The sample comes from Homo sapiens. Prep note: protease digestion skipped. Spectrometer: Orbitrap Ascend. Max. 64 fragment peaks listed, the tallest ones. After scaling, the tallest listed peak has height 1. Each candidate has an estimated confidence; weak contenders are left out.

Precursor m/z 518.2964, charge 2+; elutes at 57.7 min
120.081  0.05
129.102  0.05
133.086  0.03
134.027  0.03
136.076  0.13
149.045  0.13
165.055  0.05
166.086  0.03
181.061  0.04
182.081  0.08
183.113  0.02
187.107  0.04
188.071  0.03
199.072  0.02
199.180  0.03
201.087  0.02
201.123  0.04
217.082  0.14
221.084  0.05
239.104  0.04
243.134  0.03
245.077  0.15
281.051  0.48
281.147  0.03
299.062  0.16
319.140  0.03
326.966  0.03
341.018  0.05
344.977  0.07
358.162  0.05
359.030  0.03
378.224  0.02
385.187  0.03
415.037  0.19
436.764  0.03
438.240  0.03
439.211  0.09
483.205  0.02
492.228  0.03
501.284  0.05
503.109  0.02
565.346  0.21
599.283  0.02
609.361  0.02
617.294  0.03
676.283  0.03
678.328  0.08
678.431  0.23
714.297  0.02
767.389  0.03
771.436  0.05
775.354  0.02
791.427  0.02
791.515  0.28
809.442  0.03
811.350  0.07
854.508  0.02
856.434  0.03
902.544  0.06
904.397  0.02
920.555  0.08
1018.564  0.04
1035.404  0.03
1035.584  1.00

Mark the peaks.
- 182.081: y1+ +Y
- 281.147: y2+ +V
- 565.346: y4+ +KR
- 678.431: y5+ +L
- 791.515: y6+ +L
- 920.555: y7+ +E
- 245.077: b2+ +DE
- 358.162: b3+ +L
- 378.224: b6++ +LKR
- 854.508: b7+ +V
- 902.544: y7-H2O+
- 217.082: a2+
- 1035.584: precursor+
- 136.076: immonium Y

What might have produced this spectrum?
{"DELLKRVY": 0.99}

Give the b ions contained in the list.
b2, b3, b6 and b7.

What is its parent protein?
Actin-related protein 2/3 complex subunit 2 (ARPC2, O15144), residues 73 to 80.

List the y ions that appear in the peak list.
y1, y2, y4, y5, y6 and y7.